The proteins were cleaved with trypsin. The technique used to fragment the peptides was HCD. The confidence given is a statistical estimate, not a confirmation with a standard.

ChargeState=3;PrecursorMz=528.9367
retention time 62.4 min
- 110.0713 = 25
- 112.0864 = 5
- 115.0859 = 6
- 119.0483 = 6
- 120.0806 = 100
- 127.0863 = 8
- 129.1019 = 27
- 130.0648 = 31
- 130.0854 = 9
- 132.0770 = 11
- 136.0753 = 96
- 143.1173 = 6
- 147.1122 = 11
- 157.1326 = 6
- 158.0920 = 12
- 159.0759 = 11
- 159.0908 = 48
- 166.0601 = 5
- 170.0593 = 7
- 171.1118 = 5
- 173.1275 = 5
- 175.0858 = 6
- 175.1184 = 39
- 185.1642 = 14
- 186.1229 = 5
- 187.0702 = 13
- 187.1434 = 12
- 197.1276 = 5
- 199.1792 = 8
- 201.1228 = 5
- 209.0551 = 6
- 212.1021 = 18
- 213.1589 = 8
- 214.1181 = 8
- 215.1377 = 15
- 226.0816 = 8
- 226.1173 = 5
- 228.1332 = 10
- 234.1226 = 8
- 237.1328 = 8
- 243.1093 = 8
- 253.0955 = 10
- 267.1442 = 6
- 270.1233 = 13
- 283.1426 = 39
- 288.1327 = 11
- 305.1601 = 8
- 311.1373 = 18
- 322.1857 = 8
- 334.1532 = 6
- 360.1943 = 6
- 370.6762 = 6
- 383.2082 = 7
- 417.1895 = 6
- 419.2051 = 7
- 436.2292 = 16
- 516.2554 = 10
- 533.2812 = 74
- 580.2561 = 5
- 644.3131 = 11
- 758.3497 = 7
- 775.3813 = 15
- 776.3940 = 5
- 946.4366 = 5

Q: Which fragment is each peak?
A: 120.0806 is immonium F | 136.0753 is immonium Y | 533.2812 is y4 | 159.0908 is immonium W | 283.1426 is a2 | 175.1184 is y1 | 311.1373 is b2 | 212.1021 is internal PN | 436.2292 is y3 | 215.1377 is internal TL | 775.3813 is y6 | 185.1642 is internal LV-CO | 270.1233 is internal WT-H2O | 158.0920 is y1-NH3 | 187.1434 is internal TL-CO | 288.1327 is internal WT | 644.3131 is y5-NH3 | 516.2554 is y4-NH3 | 305.1601 is y2-NH3 | 322.1857 is y2 | 243.1093 is internal NQ | 214.1181 is internal VN | 213.1589 is internal LV | 419.2051 is y3-NH3 | 758.3497 is y6-NH3 | 334.1532 is internal FW | 267.1442 is y4(2+) | 197.1276 is internal TL-H2O | 186.1229 is internal VN-CO | 580.2561 is b4-H2O | 112.0864 is immonium R-NH3 | 226.1173 is internal QP

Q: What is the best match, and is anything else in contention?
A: YFWTLVNQPNFR (99%)